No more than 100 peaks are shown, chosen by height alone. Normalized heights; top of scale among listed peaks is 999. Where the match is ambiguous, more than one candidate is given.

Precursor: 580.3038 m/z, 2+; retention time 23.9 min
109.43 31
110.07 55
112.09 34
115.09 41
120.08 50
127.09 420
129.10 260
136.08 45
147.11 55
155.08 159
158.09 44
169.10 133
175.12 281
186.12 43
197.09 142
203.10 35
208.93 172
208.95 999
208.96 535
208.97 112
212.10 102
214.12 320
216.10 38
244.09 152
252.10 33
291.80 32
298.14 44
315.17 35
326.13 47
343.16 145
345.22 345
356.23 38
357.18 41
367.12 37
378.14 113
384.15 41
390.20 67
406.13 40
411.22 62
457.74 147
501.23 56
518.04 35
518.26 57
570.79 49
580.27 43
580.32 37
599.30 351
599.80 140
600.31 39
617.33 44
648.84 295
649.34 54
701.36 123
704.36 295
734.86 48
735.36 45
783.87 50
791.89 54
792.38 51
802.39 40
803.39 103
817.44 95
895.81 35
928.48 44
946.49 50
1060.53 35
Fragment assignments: y1 +K at 147.11, y3 +NE at 390.20, y4 +Q at 518.26, y5 +V at 617.33, y6 +S at 704.36, y7 +L at 817.44, y8 +E at 946.49, y9 +N at 1060.53, b2 +VN at 214.12, b3 +E at 343.16, y1-H2O at 129.10, y4-NH3 at 501.23, y8-H2O at 928.48, b2-NH3 at 197.09, b3-NH3 at 326.13, a2 at 186.12, a3 at 315.17, internal NEL at 357.18
Hits: {"VNELSVQNEK": 0.99}
Modifications: none
Formula: C48H82N14O19
Share of listed intensity explained: 24%
Backbone bonds with an ion: 8 of 9
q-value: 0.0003
Measured neutral mass: 1158.593 Da

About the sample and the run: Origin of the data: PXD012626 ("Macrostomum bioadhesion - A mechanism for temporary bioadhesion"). Species: Macrostomum lignano. Enzyme: trypsin. Tandem mass spectra were obtained on Q Exactive by means of HCD fragmentation.